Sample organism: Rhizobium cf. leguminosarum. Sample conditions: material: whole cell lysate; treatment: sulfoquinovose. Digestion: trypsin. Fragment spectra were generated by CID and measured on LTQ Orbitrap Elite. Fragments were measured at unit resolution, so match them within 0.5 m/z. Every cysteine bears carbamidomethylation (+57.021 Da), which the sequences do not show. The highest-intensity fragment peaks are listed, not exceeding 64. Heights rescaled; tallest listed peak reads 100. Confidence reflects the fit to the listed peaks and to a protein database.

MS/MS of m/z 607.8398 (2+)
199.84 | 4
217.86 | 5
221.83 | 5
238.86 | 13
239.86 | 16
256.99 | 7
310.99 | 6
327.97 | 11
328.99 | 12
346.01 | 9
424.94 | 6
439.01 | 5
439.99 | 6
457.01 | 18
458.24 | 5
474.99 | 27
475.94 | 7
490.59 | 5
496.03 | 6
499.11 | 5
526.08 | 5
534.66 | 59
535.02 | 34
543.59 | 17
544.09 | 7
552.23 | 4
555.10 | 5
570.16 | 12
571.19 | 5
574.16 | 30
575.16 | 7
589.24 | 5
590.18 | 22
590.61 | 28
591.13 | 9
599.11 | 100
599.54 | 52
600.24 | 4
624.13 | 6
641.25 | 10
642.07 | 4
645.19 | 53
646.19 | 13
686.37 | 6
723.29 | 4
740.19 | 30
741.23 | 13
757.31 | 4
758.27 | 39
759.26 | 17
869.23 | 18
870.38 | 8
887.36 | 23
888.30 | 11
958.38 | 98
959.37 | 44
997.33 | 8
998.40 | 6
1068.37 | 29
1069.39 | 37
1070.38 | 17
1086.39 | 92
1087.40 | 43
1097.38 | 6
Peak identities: y2 +AK = 217.86, y3 +Q = 346.01, y4 +E = 474.99, y5 +V = 574.16, y6 +A = 645.19, y7 +L = 758.27, y8 +E = 887.36, y9 +A = 958.38, y10 +Q = 1086.39, y10++ = 543.59, b2 +KQ = 256.99, b3 +A = 327.97, b4 +E = 457.01, b5 +L = 570.16, b6 +A = 641.25, b7 +V = 740.19, b8 +E = 869.23, b9 +Q = 997.33, b10 +A = 1068.37, y3-NH3 = 328.99, y10-NH3 = 1069.39, b2-H2O = 238.86, b2-NH3 = 239.86, b3-NH3 = 310.99, b4-H2O = 439.01, b4-NH3 = 439.99, b5-H2O = 552.23, b6-NH3 = 624.13, b7-NH3 = 723.29, b10++ or y10-H2O++ = 534.66, precursor-NH3++ = 599.54, y4 isotope = 475.94, b5 isotope = 571.19, y5 isotope = 575.16, b6 isotope = 642.07, y6 isotope = 646.19, y7 isotope = 759.26, y8 isotope = 888.30, y9 isotope = 959.37, b9 isotope = 998.40, y10-NH3 isotope = 1070.38, y10 isotope = 1087.40
Peptide candidates:
#1 KQAELAVEQAK - 0.99
PTMs: none
Monoisotopic mass: 1213.6667 Da
Error: -1.3 ppm
Intensity explained: 76%
Bonds covered: 10 of 10
Neutral mass: 1213.665 Da
Residues whose order the peaks leave open: none